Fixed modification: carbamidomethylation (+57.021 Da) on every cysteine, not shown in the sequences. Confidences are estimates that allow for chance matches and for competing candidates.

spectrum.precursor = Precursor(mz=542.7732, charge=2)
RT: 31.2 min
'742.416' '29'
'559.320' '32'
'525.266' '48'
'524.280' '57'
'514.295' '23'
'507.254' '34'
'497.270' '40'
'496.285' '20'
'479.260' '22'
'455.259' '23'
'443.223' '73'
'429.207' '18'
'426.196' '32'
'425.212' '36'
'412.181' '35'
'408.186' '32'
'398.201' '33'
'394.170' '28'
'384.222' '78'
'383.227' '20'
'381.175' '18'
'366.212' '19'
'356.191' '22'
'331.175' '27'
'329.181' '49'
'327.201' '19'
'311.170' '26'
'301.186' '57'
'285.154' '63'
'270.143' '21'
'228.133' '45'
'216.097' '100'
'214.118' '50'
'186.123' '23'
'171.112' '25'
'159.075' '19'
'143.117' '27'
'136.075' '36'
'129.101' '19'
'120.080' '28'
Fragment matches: none made
Ranked matches: no reliable match
Neutral mass: 1083.532 Da

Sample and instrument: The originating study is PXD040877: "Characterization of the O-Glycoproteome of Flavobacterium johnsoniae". Species: Flavobacterium johnsoniae UW101. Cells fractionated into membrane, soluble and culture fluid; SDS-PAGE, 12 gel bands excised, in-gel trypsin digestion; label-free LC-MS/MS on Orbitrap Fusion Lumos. Sample details: strain: UW101; material: soluble fraction; extract: SDS-PAGE gel bands, trypsin digest. Proteolytic enzyme: trypsin. Acquisition was done on Orbitrap Fusion Lumos.